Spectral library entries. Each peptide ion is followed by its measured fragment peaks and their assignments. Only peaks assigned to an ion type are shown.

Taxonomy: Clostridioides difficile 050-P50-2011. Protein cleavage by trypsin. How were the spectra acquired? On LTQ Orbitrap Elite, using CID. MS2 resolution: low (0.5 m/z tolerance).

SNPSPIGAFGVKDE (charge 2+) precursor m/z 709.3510
#1 391.19,6 <y3>
#2 547.39,5 <y5>
#3 609.01,100 <y12^2>
#4 694.32,6 <y6>
#5 695.42,3 <y6+i>
#6 700.08,20 <parent-18^2>
#7 822.44,7 <y8>
#8 823.57,4 <y8+i>
#9 854.50,3 <b9-17>
#10 871.49,4 <b9>
#11 917.54,3 <y9-18>
#12 1010.56,5 <b11-17>
#13 1027.56,7 <b11>
#14 1028.57,3 <b11+i>
#15 1032.58,14 <y10>
#16 1033.61,5 <y10+i>
Match confidence: 99%